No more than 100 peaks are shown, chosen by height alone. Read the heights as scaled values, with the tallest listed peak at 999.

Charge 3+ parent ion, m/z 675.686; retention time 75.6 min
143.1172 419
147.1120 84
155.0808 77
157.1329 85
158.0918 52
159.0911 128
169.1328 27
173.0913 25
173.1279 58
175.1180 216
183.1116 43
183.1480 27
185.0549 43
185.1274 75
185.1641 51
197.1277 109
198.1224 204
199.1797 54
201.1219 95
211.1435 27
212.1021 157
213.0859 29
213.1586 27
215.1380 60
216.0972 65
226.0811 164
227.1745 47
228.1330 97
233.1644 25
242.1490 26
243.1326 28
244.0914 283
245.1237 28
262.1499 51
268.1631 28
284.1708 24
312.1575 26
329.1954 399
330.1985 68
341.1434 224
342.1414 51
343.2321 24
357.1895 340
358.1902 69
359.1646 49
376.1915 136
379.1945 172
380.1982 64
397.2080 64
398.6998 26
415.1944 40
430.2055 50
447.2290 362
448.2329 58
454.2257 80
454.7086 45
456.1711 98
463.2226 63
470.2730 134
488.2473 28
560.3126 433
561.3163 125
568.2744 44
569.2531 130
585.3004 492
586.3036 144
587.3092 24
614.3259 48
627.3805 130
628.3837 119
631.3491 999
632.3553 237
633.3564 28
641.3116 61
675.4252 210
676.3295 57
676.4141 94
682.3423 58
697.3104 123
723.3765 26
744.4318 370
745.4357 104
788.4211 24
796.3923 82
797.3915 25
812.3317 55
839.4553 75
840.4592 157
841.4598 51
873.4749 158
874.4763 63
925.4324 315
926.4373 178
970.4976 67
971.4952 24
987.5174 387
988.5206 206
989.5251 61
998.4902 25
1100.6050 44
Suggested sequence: (+57.02)-IWLDPNEINEIALANSR (prob. 0.70)
Precursor neutral mass: 2024.036 Da
Annotated peaks: a1+ at 143.12, int IA-CO at 157.13, y1-NH3+ at 158.09, imm(W) at 159.09, y1+ at 175.12, int IA at 185.13, int PN at 212.10, int DP at 213.09, int EI-CO at 215.14, int NE-CO at 216.10, int NE-H2O at 226.08, int IN at 228.13, int EI at 243.13, int NE at 244.09, y2-NH3+ at 245.12, y2+ at 262.15, a2+ at 329.20, a2+ 13C at 330.20, int PNE at 341.14, b2+ at 357.19, b2+ 13C at 358.19, y3-NH3+ at 359.16, y3+ at 376.19, int WLD at 415.19, y4-NH3+ at 430.21, y4+ at 447.23, y4+ 13C at 448.23, int PNEI at 454.23, int DPNE at 456.17, b3+ at 470.27, y5+ at 560.31, y5+ 13C at 561.32, b4+ at 585.30, b4+ 13C at 586.30, b4+ 13C2 at 587.31, y6-NH3+ at 614.33, y6+ at 631.35, y6+ 13C at 632.36, y6+ 13C2 at 633.36, int PNEINE at 697.31, y7+ at 744.43, y7+ 13C at 745.44, b6+ at 796.39, b6+ 13C at 797.39, y8+ at 873.47, y8+ 13C at 874.48, b7+ at 925.43, b7+ 13C at 926.44, y9-NH3+ at 970.50, y9-NH3+ 13C at 971.50, y9+ at 987.52, y9+ 13C at 988.52, y9+ 13C2 at 989.53, y10+ at 1100.61

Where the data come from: The origin of the sample is Phaeodactylum tricornutum. Recorded for this sample: material: cells. Digestion enzyme: trypsin. Analysis was carried out on Q Exactive Plus.